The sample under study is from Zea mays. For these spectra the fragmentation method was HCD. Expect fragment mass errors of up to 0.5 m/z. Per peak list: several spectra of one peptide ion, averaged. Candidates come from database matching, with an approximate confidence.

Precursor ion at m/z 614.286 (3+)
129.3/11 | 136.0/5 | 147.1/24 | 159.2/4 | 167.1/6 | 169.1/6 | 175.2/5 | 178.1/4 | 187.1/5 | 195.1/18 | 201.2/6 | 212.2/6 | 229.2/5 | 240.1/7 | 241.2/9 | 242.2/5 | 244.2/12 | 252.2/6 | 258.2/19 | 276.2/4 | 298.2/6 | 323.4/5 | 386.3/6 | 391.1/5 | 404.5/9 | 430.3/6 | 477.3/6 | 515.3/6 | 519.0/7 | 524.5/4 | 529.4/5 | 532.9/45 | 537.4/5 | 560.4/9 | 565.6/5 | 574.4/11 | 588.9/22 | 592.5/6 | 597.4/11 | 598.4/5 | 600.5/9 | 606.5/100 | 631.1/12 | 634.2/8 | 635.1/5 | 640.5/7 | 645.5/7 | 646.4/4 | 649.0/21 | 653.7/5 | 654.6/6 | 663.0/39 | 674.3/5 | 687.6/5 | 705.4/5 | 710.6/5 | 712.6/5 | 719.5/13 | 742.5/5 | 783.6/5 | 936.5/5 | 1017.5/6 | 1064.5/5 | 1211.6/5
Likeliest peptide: GHGVWHFDQM(+15.99)LLQEGA
Confidence: 99%
PTMs: oxidation on M10; Theoretical neutral mass: 1839.8363 Da; Cleavages seen: 11 of 15; Order taken from the database: G1-H2, V4-W5, F7-D8, G15-A16
Matched peaks:
129.3/11 n/a | 136.0/5 n/a | 147.1/24 y2 | 159.2/4 imm(W) | 167.1/6 a2 | 169.1/6 n/a | 175.2/5 n/a | 178.1/4 n/a | 187.1/5 n/a | 195.1/18 b2 | 201.2/6 n/a | 212.2/6 n/a | 229.2/5 n/a | 240.1/7 n/a | 241.2/9 n/a | 242.2/5 n/a | 244.2/12 n/a | 252.2/6 b3 | 258.2/19 y3-H2O | 276.2/4 y3 | 298.2/6 n/a | 323.4/5 n/a | 386.3/6 n/a | 391.1/5 n/a | 404.5/9 y4 or b10 3+ | 430.3/6 n/a | 477.3/6 n/a | 515.3/6 n/a | 519.0/7 n/a | 524.5/4 n/a | 529.4/5 n/a | 532.9/45 b9 2+ | 537.4/5 b5 | 560.4/9 n/a | 565.6/5 n/a | 574.4/11 n/a | 588.9/22 n/a | 592.5/6 n/a | 597.4/11 b10-H2O 2+ | 598.4/5 n/a | 600.5/9 n/a | 606.5/100 b10 2+ | 631.1/12 n/a | 634.2/8 n/a | 635.1/5 n/a | 640.5/7 n/a | 645.5/7 n/a | 646.4/4 n/a | 649.0/21 n/a | 653.7/5 n/a | 654.6/6 n/a | 663.0/39 b11 2+ | 674.3/5 b6 | 687.6/5 n/a | 705.4/5 n/a | 710.6/5 n/a | 712.6/5 n/a | 719.5/13 b12 2+ | 742.5/5 n/a | 783.6/5 b13 2+ | 936.5/5 b8 | 1017.5/6 n/a | 1064.5/5 b9 | 1211.6/5 b10